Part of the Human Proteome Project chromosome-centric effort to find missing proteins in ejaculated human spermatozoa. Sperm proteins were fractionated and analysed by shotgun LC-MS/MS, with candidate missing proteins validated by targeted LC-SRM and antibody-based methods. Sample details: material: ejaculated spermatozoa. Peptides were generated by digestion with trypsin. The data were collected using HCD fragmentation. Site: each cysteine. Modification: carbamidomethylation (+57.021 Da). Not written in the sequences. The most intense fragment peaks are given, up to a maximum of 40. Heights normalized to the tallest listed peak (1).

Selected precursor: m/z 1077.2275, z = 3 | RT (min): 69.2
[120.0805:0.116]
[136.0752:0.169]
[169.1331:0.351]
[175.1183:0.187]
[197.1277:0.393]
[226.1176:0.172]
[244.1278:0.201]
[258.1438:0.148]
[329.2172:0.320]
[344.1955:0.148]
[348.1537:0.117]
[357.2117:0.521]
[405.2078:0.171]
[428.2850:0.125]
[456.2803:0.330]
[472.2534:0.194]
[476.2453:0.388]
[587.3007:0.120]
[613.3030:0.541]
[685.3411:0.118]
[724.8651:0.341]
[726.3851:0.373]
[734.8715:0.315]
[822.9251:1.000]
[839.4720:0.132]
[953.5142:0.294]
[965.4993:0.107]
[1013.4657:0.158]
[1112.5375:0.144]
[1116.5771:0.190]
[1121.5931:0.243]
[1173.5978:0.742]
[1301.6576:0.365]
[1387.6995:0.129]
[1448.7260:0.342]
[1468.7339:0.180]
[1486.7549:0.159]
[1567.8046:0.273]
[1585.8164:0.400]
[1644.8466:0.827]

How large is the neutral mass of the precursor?
3228.661 Da, found by subtracting 1.00728 from the m/z and multiplying the difference by 3.

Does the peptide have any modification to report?
No reportable modification.

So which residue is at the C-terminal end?
R = arginine.

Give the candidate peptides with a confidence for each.
VSGLVVDTGHGVTYTVPVFQGYNLLHATER
ID confidence: almost certain
Also possible: -

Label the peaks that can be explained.
175.1183  y(1)
405.2078  y(3)
476.2453  y(4)
613.3030  y(5)
726.3851  y(6)
839.4720  y(7)
953.5142  y(8)
1116.5771  y(9)
1173.5978  y(10)
587.3007  y(10)(2+)
1301.6576  y(11)
1448.7260  y(12)
724.8651  y(12)(2+)
1644.8466  y(14)
822.9251  y(14)(2+)
1387.6995  y(25)(2+)
244.1278  b(3)
357.2117  b(4)
456.2803  b(5)
965.4993  b(10)
1121.5931  b(12)
1486.7549  b(15)
1585.8164  b(16)
226.1176  b(3)-H2O
1468.7339  b(15)-H2O
734.8715  b(15)-H2O(2+)
1567.8046  b(16)-H2O
329.2172  a(4)
428.2850  a(5)
169.1331  int VP-CO
197.1277  int VP
258.1438  int SGL
344.1955  int PVF
472.2534  int PVFQ
120.0805  immonium F
136.0752  immonium Y

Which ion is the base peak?
m/z 822.9251 is labelled y(14)(2+), which refers to the last 14 residues (PVFQGYNLLHATER), charge 2+.